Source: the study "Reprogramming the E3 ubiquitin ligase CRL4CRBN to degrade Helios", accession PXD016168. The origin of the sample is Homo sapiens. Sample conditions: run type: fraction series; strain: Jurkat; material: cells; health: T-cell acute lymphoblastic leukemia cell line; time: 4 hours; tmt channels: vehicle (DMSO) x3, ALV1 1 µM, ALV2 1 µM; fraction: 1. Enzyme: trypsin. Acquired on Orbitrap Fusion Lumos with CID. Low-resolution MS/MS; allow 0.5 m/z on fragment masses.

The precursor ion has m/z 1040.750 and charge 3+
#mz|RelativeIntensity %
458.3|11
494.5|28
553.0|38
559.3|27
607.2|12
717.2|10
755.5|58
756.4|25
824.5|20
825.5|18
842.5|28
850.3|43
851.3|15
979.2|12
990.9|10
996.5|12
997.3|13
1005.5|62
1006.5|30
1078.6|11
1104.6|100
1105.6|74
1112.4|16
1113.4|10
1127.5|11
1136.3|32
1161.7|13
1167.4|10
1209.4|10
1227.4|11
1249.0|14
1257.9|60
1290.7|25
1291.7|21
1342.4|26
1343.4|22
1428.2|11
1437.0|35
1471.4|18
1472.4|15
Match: [TMT6plex]-VETPVSYVGEDDEEDDDFNENDEDD
Reliability: 99%
Next best: none
Bonds covered: 15 of 24
Protein match: Transcription factor Dp-1 (TFDP1, Q14186)
Protein positions: 386-410
Residues whose order the peaks leave open: V1-E2, P4-V5, Y7-V8, D11-E13, N19-E20, N21-E23
Identified fragments: y5 607.2, y7 850.3, y8 997.3, y9 1112.4, y10 1227.4, y11 1342.4, y12 1471.4, b2 458.3, b3 559.3, b5 755.5, b6 842.5, b8 1104.6, b8^2 553.0, b9 1161.7, b10 1290.7, b18^2 1136.3, b20^2 1257.9, b23^2 1437.0, y10-18 1209.4, b6-18 824.5, b5+i 756.4, y7+i 851.3, b8+i 1105.6, y9+i 1113.4, b10+i 1291.7, y11+i 1343.4, y12+i 1472.4